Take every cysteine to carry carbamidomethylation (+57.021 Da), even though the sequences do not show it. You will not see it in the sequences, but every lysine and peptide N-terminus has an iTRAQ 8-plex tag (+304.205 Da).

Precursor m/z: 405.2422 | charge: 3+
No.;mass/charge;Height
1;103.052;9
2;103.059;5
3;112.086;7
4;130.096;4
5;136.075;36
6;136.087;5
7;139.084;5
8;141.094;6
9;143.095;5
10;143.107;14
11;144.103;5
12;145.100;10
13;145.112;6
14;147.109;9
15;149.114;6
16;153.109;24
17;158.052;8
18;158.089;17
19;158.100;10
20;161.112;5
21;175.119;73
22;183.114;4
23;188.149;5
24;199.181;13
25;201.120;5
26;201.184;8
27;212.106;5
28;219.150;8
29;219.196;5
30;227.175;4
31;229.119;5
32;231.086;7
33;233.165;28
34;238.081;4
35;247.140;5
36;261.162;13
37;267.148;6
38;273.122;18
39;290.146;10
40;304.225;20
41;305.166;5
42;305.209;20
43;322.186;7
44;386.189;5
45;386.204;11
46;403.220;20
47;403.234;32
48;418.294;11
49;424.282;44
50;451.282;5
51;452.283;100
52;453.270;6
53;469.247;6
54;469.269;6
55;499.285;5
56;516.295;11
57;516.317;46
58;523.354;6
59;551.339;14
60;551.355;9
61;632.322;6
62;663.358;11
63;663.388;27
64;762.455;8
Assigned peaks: {"112.086": "imm R-NH3", "158.089": "y_1-NH3", "175.119": "y_1", "199.181": "int LL-CO", "227.175": "int LL", "229.119": "int LD", "233.165": "int FL-CO", "261.162": "int FL", "273.122": "y_2-NH3", "290.146": "y_2", "386.204": "y_3-NH3", "403.234": "y_3", "424.282": "a_1", "452.283": "b_1", "499.285": "y_4-NH3", "516.317": "y_4", "523.354": "a_2", "551.355": "b_2", "663.388": "y_5", "762.455": "y_6"}
Best hit: FVFLLDR (prob. 99%)
Modifications: only the fixed ones
Formula: C52[13C]7H92N13[15N]O13
Intensity explained: 55%
Cleavages seen: 6 of 6
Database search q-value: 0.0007
Protein: FLII actin remodeling protein (FLII, A0ABI8AFV7)
Residues: 621-627
Taxon: Felis catus

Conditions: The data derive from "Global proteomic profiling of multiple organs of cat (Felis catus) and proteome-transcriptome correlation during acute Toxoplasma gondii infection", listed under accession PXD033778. Taxonomy: Felis catus. Sample conditions: time: 7 days post-infection. Cleaved with trypsin. Instrument used: TripleTOF 5600.